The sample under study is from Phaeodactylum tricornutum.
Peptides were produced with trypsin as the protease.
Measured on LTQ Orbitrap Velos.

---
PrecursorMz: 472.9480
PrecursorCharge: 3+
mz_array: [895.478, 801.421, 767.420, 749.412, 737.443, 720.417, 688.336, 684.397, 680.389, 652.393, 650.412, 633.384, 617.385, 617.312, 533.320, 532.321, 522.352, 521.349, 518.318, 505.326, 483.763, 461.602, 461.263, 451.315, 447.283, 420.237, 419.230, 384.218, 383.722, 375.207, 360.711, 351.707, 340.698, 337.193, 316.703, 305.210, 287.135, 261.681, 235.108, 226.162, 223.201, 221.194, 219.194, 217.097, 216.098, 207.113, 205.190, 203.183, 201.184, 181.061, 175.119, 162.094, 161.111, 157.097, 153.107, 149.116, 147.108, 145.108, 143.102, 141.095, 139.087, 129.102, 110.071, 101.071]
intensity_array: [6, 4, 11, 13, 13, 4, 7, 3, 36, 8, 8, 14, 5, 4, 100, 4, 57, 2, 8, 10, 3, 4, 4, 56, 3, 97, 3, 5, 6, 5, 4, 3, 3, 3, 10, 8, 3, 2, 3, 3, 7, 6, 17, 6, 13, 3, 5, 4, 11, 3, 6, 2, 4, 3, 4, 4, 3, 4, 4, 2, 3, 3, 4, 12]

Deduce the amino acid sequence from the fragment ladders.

Taking the precursor at m/z 472.9480 with its charge of 3+, we get a neutral mass of 1415.822 Da.

y series, C-terminal end first, starting from the mass of water plus a proton (19.018):
y1 451.315: +432.297 = K(+304.21)
y2 522.352: +71.037 = A
y3 650.412: +128.060 = Q
y4 737.443: +87.031 = S
Mass difference, last y ion to MH+: 679.39 = a gap (residues unknown)

The b ions, taken from the N-terminus, build up from a proton (1.007):
b1 420.237: +419.230 = D with the terminal +304.21
b2 533.320: +113.083 = L/I
b3 680.389: +147.069 = F
b4 767.420: +87.031 = S
b5 895.478: +128.058 = Q
MH+ - H2O - last b ion: 503.34 = a gap that could be A + K(+304.21)

Record: peptide [iTRAQ8plex]-DIFSQAK[iTRAQ8plex], matched; mass 1415.823 Da, calculated. Telling L from I takes more than these masses.

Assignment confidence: 99%
Peak annotations: y1 451.315 | y1++ 226.162 | y2 522.352 | y2++ 261.681 | y3 650.412 | y4 737.443 | b1 420.237 | b2 533.320 | b3 680.389 | b4 767.420 | b5 895.478 | y3-NH3 633.384 | y4-NH3 720.417 | y4-NH3++ 360.711 | b4-H2O 749.412 | a2 505.326 | a3 652.393 | internal FS-CO 207.113 | internal SQ 216.098 | internal FS-H2O 217.097 | internal FS 235.108 | internal SQA 287.135 | immonium Q 101.071 | cleaved tag 305.210